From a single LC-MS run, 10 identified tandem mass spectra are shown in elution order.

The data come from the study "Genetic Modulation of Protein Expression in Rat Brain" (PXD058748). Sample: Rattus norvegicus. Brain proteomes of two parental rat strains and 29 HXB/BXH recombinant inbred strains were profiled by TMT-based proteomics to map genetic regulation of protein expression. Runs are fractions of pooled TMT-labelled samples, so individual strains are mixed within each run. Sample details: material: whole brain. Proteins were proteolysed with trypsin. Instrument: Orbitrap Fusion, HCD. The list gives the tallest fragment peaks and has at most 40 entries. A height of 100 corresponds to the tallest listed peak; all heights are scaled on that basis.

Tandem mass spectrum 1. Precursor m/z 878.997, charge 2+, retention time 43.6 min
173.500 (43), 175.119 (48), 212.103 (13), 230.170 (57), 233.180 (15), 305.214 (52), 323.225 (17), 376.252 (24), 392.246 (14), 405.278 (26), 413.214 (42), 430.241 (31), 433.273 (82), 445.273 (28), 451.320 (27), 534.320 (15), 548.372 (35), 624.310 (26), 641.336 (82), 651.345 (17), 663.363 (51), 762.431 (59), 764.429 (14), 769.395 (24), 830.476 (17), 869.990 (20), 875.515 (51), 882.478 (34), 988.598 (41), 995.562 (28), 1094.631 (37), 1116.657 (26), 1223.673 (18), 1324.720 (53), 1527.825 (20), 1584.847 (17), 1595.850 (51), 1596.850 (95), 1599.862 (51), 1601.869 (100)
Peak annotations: [(175.119, "y1 +R"), (430.241, "y4 +PSA"), (641.336, "y6 +PN"), (769.395, "y7 +Q"), (882.478, "y8 +L"), (995.562, "y9 +L"), (1094.631, "y10 +V"), (1223.673, "y11 +E"), (1324.720, "y12 +T"), (433.273, "b1 +(tmtpro)-Q"), (534.320, "b2 +T"), (663.363, "b3 +E"), (762.431, "b4 +V"), (875.515, "b5 +L"), (988.598, "b6 +L"), (1116.657, "b7 +Q"), (413.214, "y4-NH3"), (624.310, "y6-NH3"), (405.278, "a1"), (869.990, "p-H2O^2"), (212.103, "internal PN"), (305.214, "whole tag")]
Possible sequences:
* (tmtpro)-QTEVLLQPNPSAR: very strong

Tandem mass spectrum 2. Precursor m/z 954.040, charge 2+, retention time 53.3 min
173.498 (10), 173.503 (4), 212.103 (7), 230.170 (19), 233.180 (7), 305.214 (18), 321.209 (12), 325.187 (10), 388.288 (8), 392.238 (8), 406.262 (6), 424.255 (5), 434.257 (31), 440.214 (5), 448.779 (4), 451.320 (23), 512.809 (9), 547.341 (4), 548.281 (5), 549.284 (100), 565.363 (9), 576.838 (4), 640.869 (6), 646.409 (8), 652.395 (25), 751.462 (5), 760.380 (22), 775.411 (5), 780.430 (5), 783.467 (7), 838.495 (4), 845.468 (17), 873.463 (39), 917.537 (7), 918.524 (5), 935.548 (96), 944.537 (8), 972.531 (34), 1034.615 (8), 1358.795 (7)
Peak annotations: [(451.320, "y1 +K(tmtpro)"), (565.363, "y2 +N"), (652.395, "y3 +S"), (751.462, "y4 +V"), (838.495, "y5 +S"), (935.548, "y6 +P"), (1034.615, "y7 +V"), (1358.795, "y10 +PNL"), (434.257, "b1 +(tmtpro)-E"), (549.284, "b2 +D"), (760.380, "b4 +PN"), (873.463, "b5 +L"), (972.531, "b6 +V"), (917.537, "y6-H2O"), (918.524, "y6-NH3"), (406.262, "a1"), (845.468, "a5"), (944.537, "a6"), (212.103, "internal PN"), (325.187, "internal PNL"), (424.255, "internal PNLV"), (440.214, "internal DPNL"), (305.214, "whole tag")]
Possible sequences:
* (tmtpro)-EDPNLVPSVSNK(tmtpro): very strong

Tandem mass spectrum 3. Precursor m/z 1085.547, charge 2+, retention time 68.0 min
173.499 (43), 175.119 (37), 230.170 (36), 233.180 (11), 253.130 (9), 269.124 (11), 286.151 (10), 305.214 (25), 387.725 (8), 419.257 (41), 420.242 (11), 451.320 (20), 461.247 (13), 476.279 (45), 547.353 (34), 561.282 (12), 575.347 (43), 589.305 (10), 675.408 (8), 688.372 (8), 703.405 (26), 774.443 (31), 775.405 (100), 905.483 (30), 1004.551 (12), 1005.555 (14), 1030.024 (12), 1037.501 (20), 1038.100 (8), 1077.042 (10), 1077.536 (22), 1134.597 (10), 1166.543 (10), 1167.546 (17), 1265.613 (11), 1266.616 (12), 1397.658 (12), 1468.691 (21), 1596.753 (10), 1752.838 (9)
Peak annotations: [(175.119, "y1 +R"), (461.247, "y4 +SAQ"), (589.305, "y5 +Q"), (688.372, "y6 +V"), (775.405, "y7 +S"), (1037.501, "y9 +FD"), (1166.543, "y10 +E"), (1265.613, "y11 +V"), (419.257, "b1 +(tmtpro)-N"), (476.279, "b2 +G"), (575.347, "b3 +V"), (703.405, "b4 +Q"), (774.443, "b5 +A"), (905.483, "b6 +M"), (1004.551, "b7 +V"), (286.151, "y2-NH3"), (547.353, "a3"), (675.408, "a4"), (1077.042, "p-NH3^2"), (305.214, "whole tag"), (1005.555, "b7 iso1"), (1077.536, "p-NH3^2 iso1"), (1266.616, "y11 iso1")]
Possible sequences:
* (tmtpro)-NGVQAMVEFDSVQSAQR: very strong

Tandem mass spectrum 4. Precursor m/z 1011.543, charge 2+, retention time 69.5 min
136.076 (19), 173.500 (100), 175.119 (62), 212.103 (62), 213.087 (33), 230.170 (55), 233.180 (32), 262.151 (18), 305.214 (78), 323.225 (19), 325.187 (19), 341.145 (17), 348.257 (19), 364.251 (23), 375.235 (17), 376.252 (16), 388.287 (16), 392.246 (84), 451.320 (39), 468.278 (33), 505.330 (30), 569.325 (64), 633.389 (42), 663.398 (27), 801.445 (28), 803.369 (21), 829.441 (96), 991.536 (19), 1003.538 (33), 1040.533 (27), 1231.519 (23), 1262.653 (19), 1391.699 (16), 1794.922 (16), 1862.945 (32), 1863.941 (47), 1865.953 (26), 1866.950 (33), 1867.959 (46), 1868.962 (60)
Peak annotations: [(175.119, "y1 +R"), (262.151, "y2 +S"), (375.235, "y3 +L"), (392.246, "b1 +(tmtpro)-S"), (505.330, "b2 +L"), (633.389, "b3 +Q"), (991.536, "b6 +EQT"), (364.251, "a1"), (305.214, "whole tag")]
Possible sequences:
* (tmtpro)-SLQEQTAQLQSELSR: very strong

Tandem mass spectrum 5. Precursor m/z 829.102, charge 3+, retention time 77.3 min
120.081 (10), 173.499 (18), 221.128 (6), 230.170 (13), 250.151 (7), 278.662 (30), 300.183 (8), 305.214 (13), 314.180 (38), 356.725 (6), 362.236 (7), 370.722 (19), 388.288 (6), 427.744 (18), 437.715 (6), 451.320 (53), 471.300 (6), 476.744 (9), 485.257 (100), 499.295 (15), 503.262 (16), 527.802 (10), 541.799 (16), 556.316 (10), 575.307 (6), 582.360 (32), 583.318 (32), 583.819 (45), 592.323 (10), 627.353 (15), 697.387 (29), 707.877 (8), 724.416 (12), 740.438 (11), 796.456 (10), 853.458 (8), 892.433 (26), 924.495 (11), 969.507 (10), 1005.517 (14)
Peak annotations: [(451.320, "y1 +K(tmtpro)"), (582.360, "y2 +M"), (697.387, "y3 +D"), (796.456, "y4 +V"), (362.236, "b1 +(tmtpro)-G"), (499.295, "b2 +H"), (250.151, "b2^2"), (556.316, "b3 +G"), (278.662, "b3^2"), (627.353, "b4 +A"), (314.180, "b4^2"), (740.438, "b5 +L"), (370.722, "b5^2"), (427.744, "b6^2 +N"), (969.507, "b7 +D"), (485.257, "b7^2"), (541.799, "b8^2 +L"), (592.323, "b9^2 +T"), (476.744, "b7-NH3^2"), (583.318, "b9-H2O^2"), (471.300, "a2"), (120.081, "F immonium"), (305.214, "whole tag"), (583.819, "b9-H2O^2 iso1")]
Possible sequences:
* (tmtpro)-GHGALNDLTFTEEVDMK(tmtpro): very strong

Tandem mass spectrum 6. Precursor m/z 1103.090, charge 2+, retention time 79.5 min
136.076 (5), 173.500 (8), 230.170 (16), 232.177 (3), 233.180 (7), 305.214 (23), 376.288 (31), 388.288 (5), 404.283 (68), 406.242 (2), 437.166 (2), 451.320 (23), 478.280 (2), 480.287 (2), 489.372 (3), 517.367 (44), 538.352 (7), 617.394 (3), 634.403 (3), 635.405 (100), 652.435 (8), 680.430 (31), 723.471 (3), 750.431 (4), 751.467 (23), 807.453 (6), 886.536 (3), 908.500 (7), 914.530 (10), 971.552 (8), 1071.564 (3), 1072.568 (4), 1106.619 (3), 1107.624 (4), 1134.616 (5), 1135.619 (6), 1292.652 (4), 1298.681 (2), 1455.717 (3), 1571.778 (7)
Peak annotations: [(451.320, "y1 +K(tmtpro)"), (538.352, "y2 +S"), (635.405, "y3 +P"), (750.431, "y4 +D"), (807.453, "y5 +G"), (908.500, "y6 +T"), (1071.564, "y7 +Y"), (404.283, "b1 +(tmtpro)-V"), (517.367, "b2 +L"), (680.430, "b3 +Y"), (751.467, "b4 +A"), (914.530, "b5 +Y"), (971.552, "b6 +G"), (1134.616, "b7 +Y"), (617.394, "y3-H2O"), (376.288, "a1"), (489.372, "a2"), (652.435, "a3"), (723.471, "a4"), (886.536, "a5"), (1106.619, "a7"), (437.166, "internal YTGD"), (136.076, "Y immonium"), (305.214, "whole tag"), (1072.568, "y7 iso1"), (1135.619, "b7 iso1")]
Possible sequences:
* (tmtpro)-VLYAYGYYTGDPSK(tmtpro): very strong

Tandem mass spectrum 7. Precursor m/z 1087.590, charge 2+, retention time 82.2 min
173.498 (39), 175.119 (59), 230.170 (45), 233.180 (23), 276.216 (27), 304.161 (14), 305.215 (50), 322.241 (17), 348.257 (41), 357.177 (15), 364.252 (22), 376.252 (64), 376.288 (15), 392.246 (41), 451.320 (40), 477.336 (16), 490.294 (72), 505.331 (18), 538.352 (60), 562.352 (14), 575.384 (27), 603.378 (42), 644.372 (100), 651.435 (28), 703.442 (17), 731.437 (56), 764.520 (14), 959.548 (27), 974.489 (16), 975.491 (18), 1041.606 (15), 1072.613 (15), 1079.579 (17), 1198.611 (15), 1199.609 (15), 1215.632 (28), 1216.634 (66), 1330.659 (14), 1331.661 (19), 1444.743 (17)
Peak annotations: [(175.119, "y1 +R"), (304.161, "y2 +E"), (644.372, "y5 +LNL"), (974.489, "y8 +NTD"), (1215.632, "y10 +QI"), (1330.659, "y11 +D"), (376.252, "b1 +(tmtpro)-A"), (490.294, "b2 +N"), (603.378, "b3 +L"), (731.437, "b4 +Q"), (959.548, "b6 +ID"), (1198.611, "y10-NH3"), (348.257, "a1"), (575.384, "a3"), (703.442, "a4"), (357.177, "internal QID"), (305.215, "whole tag"), (975.491, "y8 iso1"), (1199.609, "y10-NH3 iso1"), (1331.661, "y11 iso1")]
Possible sequences:
* (tmtpro)-ANLQIDQINTDLNLER: very strong

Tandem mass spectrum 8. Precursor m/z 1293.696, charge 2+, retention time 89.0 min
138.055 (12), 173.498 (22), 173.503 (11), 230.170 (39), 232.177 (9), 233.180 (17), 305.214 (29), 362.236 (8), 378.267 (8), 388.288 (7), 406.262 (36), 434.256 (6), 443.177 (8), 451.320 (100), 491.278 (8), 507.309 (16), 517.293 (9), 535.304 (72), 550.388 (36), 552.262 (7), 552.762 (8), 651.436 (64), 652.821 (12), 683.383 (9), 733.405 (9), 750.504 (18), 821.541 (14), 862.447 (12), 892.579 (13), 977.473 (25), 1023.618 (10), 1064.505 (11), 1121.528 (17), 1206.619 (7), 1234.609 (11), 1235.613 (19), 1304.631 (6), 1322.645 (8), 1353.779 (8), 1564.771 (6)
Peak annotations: [(451.320, "y1 +K(tmtpro)"), (550.388, "y2 +V"), (651.436, "y3 +T"), (750.504, "y4 +V"), (821.541, "y5 +A"), (892.579, "y6 +A"), (1023.618, "y7 +M"), (406.262, "b1 +(tmtpro)-T"), (535.304, "b2 +E"), (733.405, "b4 +PT"), (862.447, "b5 +E"), (977.473, "b6 +D"), (1064.505, "b7 +S"), (1121.528, "b8 +G"), (1234.609, "b9 +I"), (517.293, "b2-H2O"), (378.267, "a1"), (507.309, "a2"), (1206.619, "a9"), (443.177, "internal PTED"), (305.214, "whole tag")]
Possible sequences:
* (tmtpro)-TEPTEDSGISLEMAAVTVK(tmtpro): very strong

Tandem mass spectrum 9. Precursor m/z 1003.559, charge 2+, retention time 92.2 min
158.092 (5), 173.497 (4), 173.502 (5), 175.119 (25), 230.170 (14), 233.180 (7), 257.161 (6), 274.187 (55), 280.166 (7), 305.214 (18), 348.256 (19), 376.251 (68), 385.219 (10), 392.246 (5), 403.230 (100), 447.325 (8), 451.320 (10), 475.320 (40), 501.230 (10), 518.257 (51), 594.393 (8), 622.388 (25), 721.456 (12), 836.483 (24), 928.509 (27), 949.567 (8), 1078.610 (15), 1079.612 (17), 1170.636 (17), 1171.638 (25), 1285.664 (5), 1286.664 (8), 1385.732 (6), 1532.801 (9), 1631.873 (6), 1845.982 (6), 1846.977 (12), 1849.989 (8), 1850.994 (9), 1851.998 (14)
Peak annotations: [(175.119, "y1 +R"), (274.187, "y2 +V"), (403.230, "y3 +E"), (518.257, "y4 +D"), (928.509, "y8"), (1170.636, "y10 +LE"), (1285.664, "y11 +D"), (376.251, "b1 +(tmtpro)-A"), (475.320, "b2 +V"), (622.388, "b3 +F"), (721.456, "b4 +V"), (836.483, "b5 +D"), (949.567, "b6 +L"), (1078.610, "b7 +E"), (158.092, "y1-NH3"), (257.161, "y2-NH3"), (385.219, "y3-H2O"), (501.230, "y4-NH3"), (348.256, "a1"), (447.325, "a2"), (594.393, "a3"), (305.214, "whole tag"), (1079.612, "b7 iso1")]
Possible sequences:
* (tmtpro)-AVFVDLEPTVIDEVR: very strong

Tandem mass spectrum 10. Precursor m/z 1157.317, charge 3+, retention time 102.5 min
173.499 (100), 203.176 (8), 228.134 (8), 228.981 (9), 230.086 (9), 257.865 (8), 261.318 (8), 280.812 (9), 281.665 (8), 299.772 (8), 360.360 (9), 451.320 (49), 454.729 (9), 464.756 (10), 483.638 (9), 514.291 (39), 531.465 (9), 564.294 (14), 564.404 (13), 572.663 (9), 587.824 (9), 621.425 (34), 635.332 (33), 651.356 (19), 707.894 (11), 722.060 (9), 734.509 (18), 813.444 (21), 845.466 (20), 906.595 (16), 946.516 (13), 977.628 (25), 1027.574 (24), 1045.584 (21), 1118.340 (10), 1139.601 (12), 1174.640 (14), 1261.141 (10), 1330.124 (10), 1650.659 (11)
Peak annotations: [(451.320, "y1 +K(tmtpro)"), (564.404, "y2 +L"), (621.425, "y3 +G"), (734.509, "y4 +L"), (906.595, "y6 +TA"), (977.628, "y7 +A"), (564.294, "b3 +(tmtpro)-SGD"), (635.332, "b4 +A"), (845.466, "b6 +PI"), (946.516, "b7 +T"), (1045.584, "b8 +V"), (1027.574, "b8-H2O"), (228.134, "internal VQ")]
Possible sequences:
* (tmtpro)-SGDAPITVQQLGTAYVSATTGAVATALGLK(tmtpro): strong